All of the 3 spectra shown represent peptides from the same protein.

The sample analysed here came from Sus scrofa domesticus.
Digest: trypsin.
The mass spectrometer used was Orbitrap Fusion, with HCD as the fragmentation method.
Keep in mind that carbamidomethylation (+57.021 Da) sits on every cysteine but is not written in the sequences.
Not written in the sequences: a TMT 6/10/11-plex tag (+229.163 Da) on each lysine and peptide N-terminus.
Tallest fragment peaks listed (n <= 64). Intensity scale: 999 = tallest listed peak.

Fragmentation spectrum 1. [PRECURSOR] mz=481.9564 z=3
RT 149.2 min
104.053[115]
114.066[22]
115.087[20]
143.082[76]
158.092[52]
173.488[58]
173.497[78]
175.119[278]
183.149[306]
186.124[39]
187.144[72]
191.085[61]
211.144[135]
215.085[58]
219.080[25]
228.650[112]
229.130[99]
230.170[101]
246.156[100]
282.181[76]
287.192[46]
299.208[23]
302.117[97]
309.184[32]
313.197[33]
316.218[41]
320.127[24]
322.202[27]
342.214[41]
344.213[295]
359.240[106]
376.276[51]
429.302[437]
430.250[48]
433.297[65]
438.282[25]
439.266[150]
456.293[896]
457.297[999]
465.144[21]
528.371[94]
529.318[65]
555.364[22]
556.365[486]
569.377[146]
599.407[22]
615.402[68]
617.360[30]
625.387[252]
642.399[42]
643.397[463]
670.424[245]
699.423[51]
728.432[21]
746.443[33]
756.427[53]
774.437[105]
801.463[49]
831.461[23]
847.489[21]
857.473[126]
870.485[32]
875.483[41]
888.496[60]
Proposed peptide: GGIVSMTLPIAR, firm, 99%
Matched peaks:
m/z 104.053: Imm-M
m/z 158.092: y1-NH3
m/z 175.119: y1
m/z 183.149: int(LP-CO)
m/z 191.085: int(SM-CO)
m/z 211.144: int(LP)
m/z 219.080: int(SM)
m/z 228.650: y4^2
m/z 229.130: y2-NH3
m/z 230.170: tag ion
m/z 246.156: y2
m/z 282.181: int(PIA)
m/z 287.192: b1
m/z 302.117: int(SMT-H2O)
m/z 316.218: a2
m/z 320.127: int(SMT)
m/z 342.214: y3-NH3
m/z 344.213: b2
m/z 359.240: y3
m/z 429.302: a3
m/z 438.282: y4-H2O
m/z 439.266: y4-NH3
m/z 456.293: y4
m/z 457.297: b3
m/z 528.371: a4
m/z 556.365: b4
m/z 569.377: y5
m/z 615.402: a5
m/z 625.387: b5-H2O
m/z 643.397: b5
m/z 670.424: y6
m/z 746.443: a6
m/z 756.427: b6-H2O
m/z 774.437: b6
m/z 801.463: y7
m/z 847.489: a7
m/z 857.473: b7-H2O
m/z 870.485: y8-H2O
m/z 875.483: b7
m/z 888.496: y8

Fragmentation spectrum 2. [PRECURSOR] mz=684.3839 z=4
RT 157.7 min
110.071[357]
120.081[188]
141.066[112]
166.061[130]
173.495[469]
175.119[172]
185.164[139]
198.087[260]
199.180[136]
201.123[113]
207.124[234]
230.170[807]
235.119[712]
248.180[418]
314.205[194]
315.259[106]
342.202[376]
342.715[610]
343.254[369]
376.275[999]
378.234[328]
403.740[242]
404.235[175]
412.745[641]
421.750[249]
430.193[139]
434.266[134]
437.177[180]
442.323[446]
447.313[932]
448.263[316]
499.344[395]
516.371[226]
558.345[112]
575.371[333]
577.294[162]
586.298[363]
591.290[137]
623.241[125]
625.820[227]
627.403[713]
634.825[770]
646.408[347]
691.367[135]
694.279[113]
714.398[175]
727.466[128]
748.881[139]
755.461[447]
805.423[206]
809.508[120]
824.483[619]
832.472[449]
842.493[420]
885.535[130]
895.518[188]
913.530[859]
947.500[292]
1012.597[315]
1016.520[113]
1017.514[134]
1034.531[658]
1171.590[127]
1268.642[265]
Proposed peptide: LVGQGASAVLLDLPHSDGEAQAK, firm, 99%
Matched peaks:
m/z 110.071: Imm-H
m/z 207.124: int(PH-CO)
m/z 230.170: tag ion
m/z 235.119: int(PH)
m/z 315.259: a1
m/z 342.202: int(LLD)
m/z 343.254: b1
m/z 376.275: y1
m/z 437.177: int(PHSD)
m/z 442.323: b2
m/z 447.313: y2
m/z 499.344: b3
m/z 558.345: y3-NH3
m/z 575.371: y3
m/z 577.294: y9-H2O^2
m/z 586.298: y9^2
m/z 623.241: int(PHSDGE)
m/z 625.820: y10-H2O^2
m/z 627.403: b4
m/z 634.825: y10^2
m/z 646.408: y4
m/z 691.367: y11^2
m/z 727.466: a6
m/z 748.881: y12^2
m/z 755.461: b6
m/z 805.423: y13^2
m/z 824.483: b7-H2O
m/z 832.472: y6
m/z 842.493: b7
m/z 885.535: a8
m/z 895.518: b8-H2O
m/z 913.530: b8
m/z 947.500: y7
m/z 1012.597: b9
m/z 1016.520: y8-H2O
m/z 1017.514: y8-NH3
m/z 1034.531: y8
m/z 1171.590: y9
m/z 1268.642: y10

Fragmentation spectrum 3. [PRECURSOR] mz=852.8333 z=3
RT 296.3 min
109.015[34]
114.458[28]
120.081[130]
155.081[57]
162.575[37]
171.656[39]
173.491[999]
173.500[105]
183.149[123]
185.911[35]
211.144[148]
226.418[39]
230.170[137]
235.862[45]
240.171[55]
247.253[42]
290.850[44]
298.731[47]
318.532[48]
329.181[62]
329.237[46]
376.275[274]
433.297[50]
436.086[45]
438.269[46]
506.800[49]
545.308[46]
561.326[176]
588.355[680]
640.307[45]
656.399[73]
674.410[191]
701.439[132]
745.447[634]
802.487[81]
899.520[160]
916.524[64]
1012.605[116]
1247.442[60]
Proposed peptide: VMTIAPGLFGTPLLNTLPDK, firm, 99%
Matched peaks:
m/z 120.081: Imm-F
m/z 155.081: int(PG)
m/z 183.149: int(PL-CO)
m/z 211.144: int(PL)
m/z 230.170: tag ion
m/z 329.181: int(LNT)
m/z 329.237: b1
m/z 376.275: y1
m/z 438.269: int(PLLN)
m/z 506.800: y7-NH3^2
m/z 561.326: b3
m/z 588.355: y3
m/z 656.399: b4-H2O
m/z 674.410: b4
m/z 701.439: y4
m/z 745.447: b5
m/z 802.487: y5
m/z 899.520: b7
m/z 916.524: y6
m/z 1012.605: b8

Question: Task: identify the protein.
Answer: 3-hydroxyacyl-CoA dehydrogenase type-2 (HSD17B10, A0A8D1WB63).

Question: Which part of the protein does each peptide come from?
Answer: LVGQGASAVLLDLPHSDGEAQAK (62-84), GGIVSMTLPIAR (205-216), VMTIAPGLFGTPLLNTLPDK (225-244).

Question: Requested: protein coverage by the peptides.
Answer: 19% coverage, from 55 of 293 residues.